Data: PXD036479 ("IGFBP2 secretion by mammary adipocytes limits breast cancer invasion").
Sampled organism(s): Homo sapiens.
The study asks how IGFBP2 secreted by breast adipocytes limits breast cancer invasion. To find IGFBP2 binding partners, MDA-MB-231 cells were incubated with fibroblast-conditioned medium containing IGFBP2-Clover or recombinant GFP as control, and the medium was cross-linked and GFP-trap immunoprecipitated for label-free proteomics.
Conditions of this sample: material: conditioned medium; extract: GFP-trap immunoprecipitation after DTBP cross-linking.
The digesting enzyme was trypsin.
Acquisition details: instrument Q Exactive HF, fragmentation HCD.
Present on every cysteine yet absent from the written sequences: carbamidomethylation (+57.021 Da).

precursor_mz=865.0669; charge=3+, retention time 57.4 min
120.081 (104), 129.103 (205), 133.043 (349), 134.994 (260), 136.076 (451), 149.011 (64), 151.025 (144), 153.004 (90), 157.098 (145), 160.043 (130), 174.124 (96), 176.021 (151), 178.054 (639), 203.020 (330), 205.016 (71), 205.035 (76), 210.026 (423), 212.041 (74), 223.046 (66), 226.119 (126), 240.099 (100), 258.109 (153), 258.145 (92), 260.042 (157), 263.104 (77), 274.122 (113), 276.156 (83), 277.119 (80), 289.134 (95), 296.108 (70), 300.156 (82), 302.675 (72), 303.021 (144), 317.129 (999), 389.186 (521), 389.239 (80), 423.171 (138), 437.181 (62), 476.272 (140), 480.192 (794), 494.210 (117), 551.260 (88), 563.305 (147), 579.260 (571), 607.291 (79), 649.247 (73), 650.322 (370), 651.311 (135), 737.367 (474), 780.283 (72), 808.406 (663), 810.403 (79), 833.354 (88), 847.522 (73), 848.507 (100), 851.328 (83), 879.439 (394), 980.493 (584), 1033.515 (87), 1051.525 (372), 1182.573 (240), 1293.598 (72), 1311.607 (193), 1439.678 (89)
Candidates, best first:
#1 [Carbamyl]-LCYVALDFEQEMATAASSSSLEK, probability 90%
Modifications: carbamylation on the N-terminus
Molecular formula: C110H173N27O41S2
Monoisotopic mass: 2592.1724 Da
Matched intensity: 61%
Bonds covered: 16 of 22
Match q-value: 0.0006
Stretches of unproven order: A5-E9, E22-K23
Peak labels:
120.081 104 immonium F
129.103 205 a1
133.043 349 immonium C(cam)
134.994 260 unknown
136.076 451 immonium Y
149.011 64 unknown
151.025 144 unknown
153.004 90 unknown
157.098 145 b1
160.043 130 unknown
174.124 96 unknown
176.021 151 unknown
178.054 639 unknown
203.020 330 unknown
205.016 71 unknown
205.035 76 unknown
210.026 423 unknown
212.041 74 unknown
223.046 66 unknown
226.119 126 unknown
240.099 100 int EQ-H2O
258.109 153 int EQ
258.145 92 y2-H2O
260.042 157 unknown
263.104 77 int DF
274.122 113 unknown
276.156 83 y2
277.119 80 int FE
289.134 95 a2
296.108 70 unknown
300.156 82 int ALD
302.675 72 unknown
303.021 144 unknown
317.129 999 b2
389.186 521 unknown
389.239 80 y3
423.171 138 int CYV
437.181 62 unknown
476.272 140 y4
480.192 794 b3
494.210 117 int CYVA
551.260 88 unknown
563.305 147 y5
579.260 571 b4
607.291 79 unknown
649.247 73 unknown
650.322 370 unknown
651.311 135 unknown
737.367 474 y7
780.283 72 unknown
808.406 663 y8
810.403 79 unknown
833.354 88 unknown
847.522 73 unknown
848.507 100 unknown
851.328 83 unknown
879.439 394 y9
980.493 584 y10
1033.515 87 y11-H2O
1051.525 372 y11
1182.573 240 y12
1293.598 72 y13-H2O
1311.607 193 y13
1439.678 89 y14